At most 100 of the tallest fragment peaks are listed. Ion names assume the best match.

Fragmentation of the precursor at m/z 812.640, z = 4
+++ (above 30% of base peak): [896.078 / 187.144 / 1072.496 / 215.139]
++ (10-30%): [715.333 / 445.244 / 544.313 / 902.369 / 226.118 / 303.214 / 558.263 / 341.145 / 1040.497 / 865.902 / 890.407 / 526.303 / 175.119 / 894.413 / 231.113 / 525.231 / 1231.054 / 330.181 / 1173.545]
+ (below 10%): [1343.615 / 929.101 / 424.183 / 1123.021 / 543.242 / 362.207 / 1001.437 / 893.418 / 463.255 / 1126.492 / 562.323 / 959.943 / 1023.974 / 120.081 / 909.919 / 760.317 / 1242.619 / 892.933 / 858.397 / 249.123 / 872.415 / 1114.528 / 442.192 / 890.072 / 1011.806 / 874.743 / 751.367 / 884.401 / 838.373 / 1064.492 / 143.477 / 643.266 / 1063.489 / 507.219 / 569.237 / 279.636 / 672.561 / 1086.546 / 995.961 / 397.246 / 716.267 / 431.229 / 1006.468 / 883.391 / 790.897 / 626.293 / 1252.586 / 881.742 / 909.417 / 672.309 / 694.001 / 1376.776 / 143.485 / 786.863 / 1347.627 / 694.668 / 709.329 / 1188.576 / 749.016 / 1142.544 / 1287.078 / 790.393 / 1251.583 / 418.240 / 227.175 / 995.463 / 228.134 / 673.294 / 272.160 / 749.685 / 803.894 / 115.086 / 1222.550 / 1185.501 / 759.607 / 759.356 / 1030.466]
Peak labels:
- 120.081: immonium F
- 175.119: y1
- 187.144: a2
- 215.139: b2
- 226.118: int PQ
- 231.113: int FT-H2O
- 249.123: int FT
- 303.214: y2
- 341.145: int PQD
- 362.207: b3
- 418.240: y3
- 442.192: int PQDT
- 445.244: b4-H2O
- 463.255: b4
- 543.242: int PQDTT
- 544.313: b5-H2O
- 562.323: b5
- 569.237: y4
- 626.293: y10++
- 715.333: y19+++
- 716.267: y5
- 749.016: y20+++
- 751.367: y12++
- 838.373: y7-CH4SO
- 865.902: y14++
- 896.078: y24+++
- 902.369: y7
- 909.417: y15++
- 909.919: y15++ iso1
- 929.101: y25+++
- 959.943: y16++
- 995.463: y17++
- 995.961: y17++ iso1
- 1001.437: y8
- 1011.806: y27+++
- 1023.974: y18++
- 1040.497: y19-CH4SO++
- 1063.489: y19-H2O++
- 1072.496: y19++
- 1086.546: b10-H2O
- 1114.528: y9
- 1123.021: y20++
- 1173.545: y21++
- 1222.550: y22-NH3++
- 1231.054: y22++
- 1251.583: y10
- 1252.586: y10 iso1
- 1343.615: y24++
Matches: {"TIFTVPQDTTPGATSNDLHHLVSVM(+15.99)C(+47.98)DKR": "good"}
Calculated mass: 3246.5285 Da
Bonds covered: 23 of 28
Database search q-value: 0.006
Protein: Condensin complex subunit 1 (dpy-28, Q9U2M1)
Position in protein: 1085-1113
Protein's organism: Caenorhabditis elegans
Residues whose order the peaks leave open: T1-I2, P6-Q7, N16-D17, L18-H19, S23-V24

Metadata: Biological source: Caenorhabditis elegans. The sample: treatment: BS3 cross-linking; dose: 0.5 mM BS3; extract: in-gel trypsin digest of cross-linked bands. Protease used: trypsin. Spectrometer: Orbitrap Ascend.